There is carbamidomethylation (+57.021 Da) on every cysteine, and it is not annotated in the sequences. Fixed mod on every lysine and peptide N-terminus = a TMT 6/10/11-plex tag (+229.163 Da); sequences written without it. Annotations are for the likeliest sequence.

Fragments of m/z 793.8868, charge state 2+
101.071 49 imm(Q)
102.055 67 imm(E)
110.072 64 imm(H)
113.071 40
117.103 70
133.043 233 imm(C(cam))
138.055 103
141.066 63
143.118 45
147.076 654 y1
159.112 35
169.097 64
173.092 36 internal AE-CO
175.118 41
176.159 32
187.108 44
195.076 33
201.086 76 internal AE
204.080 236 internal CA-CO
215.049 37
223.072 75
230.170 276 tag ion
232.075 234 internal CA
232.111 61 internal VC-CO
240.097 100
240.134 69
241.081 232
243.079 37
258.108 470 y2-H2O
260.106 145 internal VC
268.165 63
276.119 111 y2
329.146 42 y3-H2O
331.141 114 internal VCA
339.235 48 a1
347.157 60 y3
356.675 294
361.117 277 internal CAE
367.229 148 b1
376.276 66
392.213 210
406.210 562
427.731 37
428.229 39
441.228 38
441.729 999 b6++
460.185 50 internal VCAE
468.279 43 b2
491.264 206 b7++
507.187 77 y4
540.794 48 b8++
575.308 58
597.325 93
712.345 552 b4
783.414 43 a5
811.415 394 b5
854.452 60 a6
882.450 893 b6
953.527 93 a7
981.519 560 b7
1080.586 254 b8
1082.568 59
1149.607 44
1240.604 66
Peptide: HTEDVAVVCAEQ
Match confidence: 0.99
Modified residues: only the fixed ones; Elemental formula: C63[13C]4H108N17[15N]O24S; Mass error: -1.2 ppm; Matched intensity: 74%; Cleavages seen: 10 of 11; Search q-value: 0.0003; From protein: Apoptosis inhibitor of macrophage (CD5L, W8VYQ1); Neutral mass: 1585.759 Da; Order not fixed by the main ion series: E3-D4

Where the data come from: The sample was prepared from Canis lupus familiaris. Cerebrospinal fluid proteomes of healthy dogs, dogs with idiopathic epilepsy with or without antiepileptic medication, and dogs with seizures due to structural brain abnormalities were compared. Individual samples were TMT-labelled and multiplexed with a pooled internal standard. The sample: material: cerebrospinal fluid. Enzyme: trypsin. Mass spectrometer: Q Exactive Plus.